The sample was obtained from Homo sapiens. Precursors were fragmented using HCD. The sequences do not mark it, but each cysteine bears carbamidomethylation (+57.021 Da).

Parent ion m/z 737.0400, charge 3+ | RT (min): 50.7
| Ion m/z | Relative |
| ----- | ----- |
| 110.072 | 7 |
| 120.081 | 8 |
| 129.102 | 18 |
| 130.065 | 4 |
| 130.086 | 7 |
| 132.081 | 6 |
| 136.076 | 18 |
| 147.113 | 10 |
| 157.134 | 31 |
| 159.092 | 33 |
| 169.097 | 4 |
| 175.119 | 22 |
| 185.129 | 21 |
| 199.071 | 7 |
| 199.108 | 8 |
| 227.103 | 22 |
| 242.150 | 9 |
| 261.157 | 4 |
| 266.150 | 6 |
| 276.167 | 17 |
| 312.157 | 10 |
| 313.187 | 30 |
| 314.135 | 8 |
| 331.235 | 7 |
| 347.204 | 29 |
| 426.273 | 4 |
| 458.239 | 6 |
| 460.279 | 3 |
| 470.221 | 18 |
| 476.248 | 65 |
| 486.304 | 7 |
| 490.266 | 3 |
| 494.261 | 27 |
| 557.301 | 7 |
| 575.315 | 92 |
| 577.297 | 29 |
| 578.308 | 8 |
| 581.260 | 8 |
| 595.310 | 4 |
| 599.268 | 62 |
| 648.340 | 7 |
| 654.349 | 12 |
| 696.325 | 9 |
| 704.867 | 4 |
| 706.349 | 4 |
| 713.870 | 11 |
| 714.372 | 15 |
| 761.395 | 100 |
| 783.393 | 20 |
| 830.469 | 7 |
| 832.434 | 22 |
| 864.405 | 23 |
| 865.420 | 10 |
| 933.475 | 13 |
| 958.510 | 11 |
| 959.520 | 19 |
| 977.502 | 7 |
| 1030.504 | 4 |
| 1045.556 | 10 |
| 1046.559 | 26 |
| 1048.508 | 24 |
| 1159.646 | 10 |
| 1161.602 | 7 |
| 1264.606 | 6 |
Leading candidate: AIPESGVEPPALDTAWVEATR (99%)
Modifications: none
Elemental formula: C98H153N25O33
Theoretical neutral mass: 2208.1063 Da
Organism: Homo sapiens
Precursor neutral mass: 2208.098 Da
Interpreted peaks: 175.12: y1; 276.17: y2; 347.20: y3; 476.25: y4; 575.32: y5; 761.40: y6; 832.43: y7; 933.48: y8; 1048.51: y9; 713.87: y13^2; 185.13: b2; 654.35: b7; 783.39: b8; 977.50: b10; 458.24: y4-H2O; 557.30: y5-H2O; 704.87: y13-H2O^2; 157.13: a2; 169.10: internal PA; 199.11: internal PE-CO; 227.10: internal PE; 266.15: internal PPA; 314.14: internal PES; 494.26: internal PPALD; 595.31: internal PPALDT; 599.27: internal PESGVE; 159.09: imm. W; 714.37: y13^2 13C